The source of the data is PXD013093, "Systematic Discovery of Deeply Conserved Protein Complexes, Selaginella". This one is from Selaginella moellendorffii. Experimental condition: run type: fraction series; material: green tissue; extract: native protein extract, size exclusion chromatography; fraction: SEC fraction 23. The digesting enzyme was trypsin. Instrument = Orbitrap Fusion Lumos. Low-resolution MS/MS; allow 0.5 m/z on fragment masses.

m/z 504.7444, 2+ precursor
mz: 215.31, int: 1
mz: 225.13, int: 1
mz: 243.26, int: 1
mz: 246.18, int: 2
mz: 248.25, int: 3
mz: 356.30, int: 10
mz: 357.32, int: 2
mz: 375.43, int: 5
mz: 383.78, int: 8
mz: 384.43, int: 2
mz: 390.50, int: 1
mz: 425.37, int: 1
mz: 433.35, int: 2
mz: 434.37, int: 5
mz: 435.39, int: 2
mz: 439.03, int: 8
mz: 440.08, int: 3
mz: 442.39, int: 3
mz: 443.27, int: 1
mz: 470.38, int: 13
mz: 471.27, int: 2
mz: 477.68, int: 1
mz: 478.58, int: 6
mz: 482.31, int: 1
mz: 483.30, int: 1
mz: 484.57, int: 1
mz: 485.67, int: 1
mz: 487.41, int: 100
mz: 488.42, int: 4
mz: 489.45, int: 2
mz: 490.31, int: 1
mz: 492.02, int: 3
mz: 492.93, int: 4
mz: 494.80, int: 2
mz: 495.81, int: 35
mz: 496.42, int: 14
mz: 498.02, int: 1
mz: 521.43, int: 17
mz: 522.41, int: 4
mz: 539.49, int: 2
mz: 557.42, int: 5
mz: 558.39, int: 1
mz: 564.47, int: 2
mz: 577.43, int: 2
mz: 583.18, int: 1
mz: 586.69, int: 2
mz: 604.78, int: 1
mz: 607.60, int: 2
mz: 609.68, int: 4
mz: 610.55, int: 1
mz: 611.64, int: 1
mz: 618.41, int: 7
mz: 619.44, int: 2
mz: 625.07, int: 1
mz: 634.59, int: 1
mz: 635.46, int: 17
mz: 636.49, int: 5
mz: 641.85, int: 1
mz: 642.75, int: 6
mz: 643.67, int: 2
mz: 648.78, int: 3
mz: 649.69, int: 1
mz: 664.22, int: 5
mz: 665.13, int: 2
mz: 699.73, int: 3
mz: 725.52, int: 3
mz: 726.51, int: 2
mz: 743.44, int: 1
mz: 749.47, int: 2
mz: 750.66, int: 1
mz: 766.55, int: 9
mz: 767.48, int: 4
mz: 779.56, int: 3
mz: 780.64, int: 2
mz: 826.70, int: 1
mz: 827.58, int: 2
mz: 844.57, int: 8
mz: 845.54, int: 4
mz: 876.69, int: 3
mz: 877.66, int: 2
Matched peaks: y2 248.25 | y3 434.37 | y4 521.43 | y5 635.46 | y6 766.55 | y6++ 383.78 | y5-NH3 618.41 | y6-NH3 749.47 | b3-H2O 356.30 | b4-H2O 470.38 | b5-H2O 557.42 | b7-H2O 844.57 | parent-H2O++ 495.81 | b3-H2O iso1 357.32 | b4-H2O iso1 471.27 | y4 iso1 522.41 | y5-NH3 iso1 619.44 | y5 iso1 636.49 | y6-NH3 iso1 750.66 | y6 iso1 767.48
Interpretation: ELMNSWTK
Probability correct: 99%
Chemical formula: C44H69N11O14S
Precursor error: -0.4 ppm
Backbone bonds with an ion: 5 of 7
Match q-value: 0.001
Order not fixed by the main ion series: E1-L2, T7-K8